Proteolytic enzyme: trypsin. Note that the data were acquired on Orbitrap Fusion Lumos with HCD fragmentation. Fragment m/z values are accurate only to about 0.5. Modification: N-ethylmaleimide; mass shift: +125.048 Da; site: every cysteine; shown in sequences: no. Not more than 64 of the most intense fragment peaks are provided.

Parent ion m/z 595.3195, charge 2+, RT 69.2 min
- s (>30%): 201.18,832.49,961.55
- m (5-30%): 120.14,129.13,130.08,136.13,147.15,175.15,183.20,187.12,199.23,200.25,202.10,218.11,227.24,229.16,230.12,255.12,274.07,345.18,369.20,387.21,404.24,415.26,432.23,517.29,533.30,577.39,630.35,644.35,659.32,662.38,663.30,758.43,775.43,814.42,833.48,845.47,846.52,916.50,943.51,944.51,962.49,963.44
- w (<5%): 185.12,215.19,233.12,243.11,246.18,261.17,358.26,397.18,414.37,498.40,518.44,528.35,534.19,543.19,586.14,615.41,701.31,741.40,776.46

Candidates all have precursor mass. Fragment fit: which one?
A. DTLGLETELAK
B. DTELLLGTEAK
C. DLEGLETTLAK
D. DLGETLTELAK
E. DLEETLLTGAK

Best fit: C
Totals of matched b and y ions: 3 for A, 2 for B, 13 for C, 6 for D and 8 for E.

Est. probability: 0.99
Assignments: y1 at 147.15 | y2 at 218.11 | y4 at 432.23 | y5 at 533.30 | y6 at 662.38 | y7 at 775.43 | y8 at 832.49 | y9 at 961.55 | b2 at 229.16 | b3 at 358.26 | b5 at 528.35 | y1-H2O at 129.13 | y4-H2O at 414.37 | y6-H2O at 644.35 | y8-H2O at 814.42 | y9-H2O at 943.51 | b4-H2O at 397.18 | a2 at 201.18 | a4 at 387.21 | b4 or y4-NH3 at 415.26 | y5 M+1 at 534.19 | y6 M+1 at 663.30 | y7 M+1 at 776.46 | y8 M+1 at 833.48 | y9 M+1 at 962.49